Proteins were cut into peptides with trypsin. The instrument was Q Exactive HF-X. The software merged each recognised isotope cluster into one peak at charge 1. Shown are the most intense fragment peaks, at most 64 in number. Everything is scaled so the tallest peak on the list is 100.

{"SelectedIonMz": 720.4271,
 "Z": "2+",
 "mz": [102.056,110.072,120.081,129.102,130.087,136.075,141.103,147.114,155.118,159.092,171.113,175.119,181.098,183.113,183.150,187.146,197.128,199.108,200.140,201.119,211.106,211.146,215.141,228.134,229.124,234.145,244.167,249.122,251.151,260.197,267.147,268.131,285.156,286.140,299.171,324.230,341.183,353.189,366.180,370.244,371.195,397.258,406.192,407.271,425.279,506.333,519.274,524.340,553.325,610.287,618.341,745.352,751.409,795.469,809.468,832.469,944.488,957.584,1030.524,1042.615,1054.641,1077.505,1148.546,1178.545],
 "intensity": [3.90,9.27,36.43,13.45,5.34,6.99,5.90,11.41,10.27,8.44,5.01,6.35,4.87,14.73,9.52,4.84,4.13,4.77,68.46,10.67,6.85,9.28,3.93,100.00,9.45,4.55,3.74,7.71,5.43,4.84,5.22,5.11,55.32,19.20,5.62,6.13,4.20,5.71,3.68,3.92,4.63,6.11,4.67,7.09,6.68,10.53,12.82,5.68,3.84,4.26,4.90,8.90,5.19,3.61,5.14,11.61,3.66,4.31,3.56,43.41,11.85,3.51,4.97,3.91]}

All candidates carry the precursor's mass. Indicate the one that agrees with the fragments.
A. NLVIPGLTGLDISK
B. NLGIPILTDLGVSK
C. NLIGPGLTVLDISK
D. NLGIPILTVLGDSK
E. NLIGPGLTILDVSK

NLGIPILTVLGDSK (D).

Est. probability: 0.99
Interpreted peaks: y1-H2O 129.10, y1-NH3 130.09, y1 147.11, LG internal 171.11, IP-CO internal 183.15, LT-CO internal 187.15, LT-H2O internal 197.13, a2 200.14, b2-NH3 211.11, IP internal 211.15, LT internal 215.14, b2 228.13, y2 234.15, b3-H2O 267.15, b3-NH3 268.13, b3 285.16, LGD internal 286.14, IPI internal 324.23, y4 406.19, y5 519.27, y6 618.34, y8 832.47, y10 1042.62